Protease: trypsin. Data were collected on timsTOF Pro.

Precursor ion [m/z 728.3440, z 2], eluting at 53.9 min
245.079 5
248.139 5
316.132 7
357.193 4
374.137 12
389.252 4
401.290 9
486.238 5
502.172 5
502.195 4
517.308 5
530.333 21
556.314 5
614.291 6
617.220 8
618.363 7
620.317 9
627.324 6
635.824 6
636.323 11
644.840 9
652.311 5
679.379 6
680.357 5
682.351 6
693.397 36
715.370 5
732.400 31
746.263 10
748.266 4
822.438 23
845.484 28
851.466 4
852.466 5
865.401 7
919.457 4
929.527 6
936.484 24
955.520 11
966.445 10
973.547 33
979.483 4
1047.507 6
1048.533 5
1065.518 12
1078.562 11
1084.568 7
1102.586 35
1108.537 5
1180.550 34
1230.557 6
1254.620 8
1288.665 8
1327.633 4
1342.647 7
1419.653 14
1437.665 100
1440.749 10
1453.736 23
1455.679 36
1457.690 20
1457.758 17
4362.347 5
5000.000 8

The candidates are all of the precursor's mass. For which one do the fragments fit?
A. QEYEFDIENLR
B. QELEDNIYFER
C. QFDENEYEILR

Candidate C. The b and y ion matches total 1 for A, 2 for B and 8 for C.

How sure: 0.99
Explained peaks: a2 (248.139); b3-NH3 (374.137); y3 (401.290); b4-H2O (502.195); y4 (530.333); b5-NH3 (617.220); y5 (693.397); b6-NH3 (746.263); y6 (822.438); y7-NH3 (919.457); y7 (936.484); y8-H2O (1047.507); y8 (1065.518); y9 (1180.550); y10 (1327.633); prec (1455.679)